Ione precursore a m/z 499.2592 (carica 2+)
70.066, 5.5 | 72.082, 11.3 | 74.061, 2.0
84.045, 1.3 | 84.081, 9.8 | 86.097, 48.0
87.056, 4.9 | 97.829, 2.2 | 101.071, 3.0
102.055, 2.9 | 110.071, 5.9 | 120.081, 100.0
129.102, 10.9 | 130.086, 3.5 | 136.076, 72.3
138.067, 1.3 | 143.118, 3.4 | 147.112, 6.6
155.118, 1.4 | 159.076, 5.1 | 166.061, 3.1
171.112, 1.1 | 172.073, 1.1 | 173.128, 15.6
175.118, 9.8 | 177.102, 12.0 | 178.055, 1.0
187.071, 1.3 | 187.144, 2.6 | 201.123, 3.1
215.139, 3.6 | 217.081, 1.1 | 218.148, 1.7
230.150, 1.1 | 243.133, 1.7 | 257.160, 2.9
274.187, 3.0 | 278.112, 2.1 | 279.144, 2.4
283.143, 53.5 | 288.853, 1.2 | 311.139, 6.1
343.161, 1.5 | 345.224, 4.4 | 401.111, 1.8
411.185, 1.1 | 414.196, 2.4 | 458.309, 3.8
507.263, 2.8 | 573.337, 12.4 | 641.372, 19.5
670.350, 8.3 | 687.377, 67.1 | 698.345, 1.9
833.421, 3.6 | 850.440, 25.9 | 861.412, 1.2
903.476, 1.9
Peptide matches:
#1 FYNS[Formyl]LAVR (90%)
Mods: formylation on S4; Formula: C46H68N12O13; Precursor error: +1.0 ppm; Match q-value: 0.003; Measured neutral mass: 996.504 Da
Matched peaks: 175.118 (y1); 274.187 (y2); 345.224 (y3); 458.309 (y4); 573.337 (y5); 687.377 (y6); 850.440 (y7); 311.139 (b2); 257.160 (y2-NH3); 670.350 (y6-NH3); 833.421 (y7-NH3); 283.143 (a2); 143.118 (internal AV-CO); 171.112 (internal AV); 278.112 (internal YN); 343.161 (internal NS[Formyl]L); 414.196 (internal NS[Formyl]LA); 72.082 (immonium V); 86.097 (immonium L/I); 87.056 (immonium N); 120.081 (immonium F); 136.076 (immonium Y)

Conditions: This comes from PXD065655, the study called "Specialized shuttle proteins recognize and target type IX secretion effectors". The sample derives from Flavobacterium johnsoniae. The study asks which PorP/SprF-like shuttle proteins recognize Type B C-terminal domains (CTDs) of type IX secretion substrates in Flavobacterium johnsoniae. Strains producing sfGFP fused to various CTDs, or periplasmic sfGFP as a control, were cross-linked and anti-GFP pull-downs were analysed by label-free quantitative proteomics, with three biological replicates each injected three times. Sample conditions: strain: CJ1827 (streptomycin-resistant derivative of ATCC 17061); material: cell lysate; medium: Casitone Yeast Extract (CYE); extract: anti-GFP co-immunoprecipitation after DSSO cross-linking. The peptides result from digestion with trypsin. Analysis was carried out on Q Exactive Plus. Multiply charged fragments may be listed at their singly charged m/z, since the data were charge-deconvoluted.